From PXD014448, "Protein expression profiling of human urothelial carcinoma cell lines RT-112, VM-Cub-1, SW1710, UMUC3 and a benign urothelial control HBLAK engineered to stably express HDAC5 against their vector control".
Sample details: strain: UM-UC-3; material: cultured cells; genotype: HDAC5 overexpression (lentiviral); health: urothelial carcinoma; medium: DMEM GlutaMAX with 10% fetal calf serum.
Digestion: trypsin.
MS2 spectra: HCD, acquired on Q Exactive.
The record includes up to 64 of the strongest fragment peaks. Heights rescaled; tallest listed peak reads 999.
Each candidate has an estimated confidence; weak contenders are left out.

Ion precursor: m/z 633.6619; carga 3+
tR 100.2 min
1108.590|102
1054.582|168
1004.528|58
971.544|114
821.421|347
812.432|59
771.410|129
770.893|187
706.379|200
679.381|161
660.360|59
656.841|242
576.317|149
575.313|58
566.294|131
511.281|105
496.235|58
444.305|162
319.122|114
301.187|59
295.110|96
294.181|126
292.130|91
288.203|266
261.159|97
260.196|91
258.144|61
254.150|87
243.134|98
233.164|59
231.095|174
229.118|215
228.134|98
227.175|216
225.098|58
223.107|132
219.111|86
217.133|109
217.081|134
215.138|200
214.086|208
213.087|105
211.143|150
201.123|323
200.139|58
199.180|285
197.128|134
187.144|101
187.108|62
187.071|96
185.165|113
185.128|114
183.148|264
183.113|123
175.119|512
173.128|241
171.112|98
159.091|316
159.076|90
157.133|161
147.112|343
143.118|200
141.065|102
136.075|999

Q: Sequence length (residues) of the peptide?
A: A total of 15 residues.

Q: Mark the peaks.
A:
- y1 +R, 175.119
- y3 +LR, 444.305
- y7 2+, 511.281
- y8 2+ +Q, 575.313
- y9 2+ +Y, 656.841
- y10 2+ +V, 706.379
- y11 2+ +E, 770.893
- y12 2+ +T, 821.421
- b3 +SGL, 258.144
- y7-NH3, 1004.528
- imm Y, 136.075
- imm W, 159.091

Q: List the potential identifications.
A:
#1 SGLTEVYQWYLDLRR [confident]